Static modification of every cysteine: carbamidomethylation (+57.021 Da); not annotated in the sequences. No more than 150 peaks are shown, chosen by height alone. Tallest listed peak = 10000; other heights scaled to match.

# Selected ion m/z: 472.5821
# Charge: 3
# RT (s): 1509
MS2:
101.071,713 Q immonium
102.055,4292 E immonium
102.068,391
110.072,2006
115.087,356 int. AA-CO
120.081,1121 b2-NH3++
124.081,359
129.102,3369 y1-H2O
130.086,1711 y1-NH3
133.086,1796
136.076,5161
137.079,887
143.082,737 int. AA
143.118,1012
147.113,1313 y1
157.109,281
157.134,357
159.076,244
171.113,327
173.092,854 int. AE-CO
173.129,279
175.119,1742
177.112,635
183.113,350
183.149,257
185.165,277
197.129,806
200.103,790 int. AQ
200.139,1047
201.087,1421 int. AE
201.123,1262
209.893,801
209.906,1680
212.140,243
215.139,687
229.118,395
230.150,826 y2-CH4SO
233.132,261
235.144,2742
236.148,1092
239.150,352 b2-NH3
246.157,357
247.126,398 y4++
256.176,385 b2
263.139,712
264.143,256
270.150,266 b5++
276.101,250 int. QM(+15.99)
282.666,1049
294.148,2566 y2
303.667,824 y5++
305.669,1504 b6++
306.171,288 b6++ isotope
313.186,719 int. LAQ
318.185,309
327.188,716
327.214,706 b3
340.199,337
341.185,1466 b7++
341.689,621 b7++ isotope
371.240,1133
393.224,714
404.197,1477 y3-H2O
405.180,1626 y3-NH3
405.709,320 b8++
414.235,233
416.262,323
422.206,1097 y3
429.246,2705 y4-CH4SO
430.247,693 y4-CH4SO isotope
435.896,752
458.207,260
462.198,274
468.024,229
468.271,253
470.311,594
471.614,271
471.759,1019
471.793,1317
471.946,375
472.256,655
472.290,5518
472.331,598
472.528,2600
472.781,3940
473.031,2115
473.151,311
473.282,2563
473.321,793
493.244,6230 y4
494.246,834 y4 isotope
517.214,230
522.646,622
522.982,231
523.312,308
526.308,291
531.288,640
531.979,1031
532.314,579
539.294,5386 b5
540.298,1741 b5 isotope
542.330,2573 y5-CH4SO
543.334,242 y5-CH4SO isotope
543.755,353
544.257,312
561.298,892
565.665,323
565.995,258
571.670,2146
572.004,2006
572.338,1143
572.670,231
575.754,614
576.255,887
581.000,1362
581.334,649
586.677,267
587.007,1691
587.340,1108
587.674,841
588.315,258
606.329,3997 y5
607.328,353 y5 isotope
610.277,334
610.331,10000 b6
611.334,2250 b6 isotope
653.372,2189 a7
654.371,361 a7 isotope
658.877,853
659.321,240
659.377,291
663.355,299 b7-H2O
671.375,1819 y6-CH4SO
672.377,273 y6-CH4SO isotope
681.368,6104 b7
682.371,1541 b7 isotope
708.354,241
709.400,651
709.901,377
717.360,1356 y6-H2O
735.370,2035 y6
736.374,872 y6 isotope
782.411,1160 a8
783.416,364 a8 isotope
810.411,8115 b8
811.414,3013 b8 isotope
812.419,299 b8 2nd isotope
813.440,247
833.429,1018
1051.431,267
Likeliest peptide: VRAPDAAELAQM(+15.99)K
Est. probability: 90%
Chemical formula: C59H102N18O20S
Monoisotopic mass: 1414.7238 Da
Share of listed intensity explained: 55%
Bond coverage: 10 of 12
Precursor neutral mass: 1414.724 Da

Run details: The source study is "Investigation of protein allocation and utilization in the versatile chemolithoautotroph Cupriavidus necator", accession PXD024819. The material is from Cupriavidus necator H16. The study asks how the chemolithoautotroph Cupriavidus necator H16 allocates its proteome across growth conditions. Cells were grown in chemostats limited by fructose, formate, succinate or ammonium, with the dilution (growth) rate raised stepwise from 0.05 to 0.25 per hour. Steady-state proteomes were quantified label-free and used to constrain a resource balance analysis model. Recorded for this sample: strain: H16 (DSM 428); genome: GCA_000009285.2; material: whole cells; setting: chemostat steady state; medium: minimal medium, ammonium limitation (fructose carbon source); dilution rate: 0.20 per hour. Proteins were digested with trypsin. MS/MS on Q Exactive HF, fragmentation by HCD.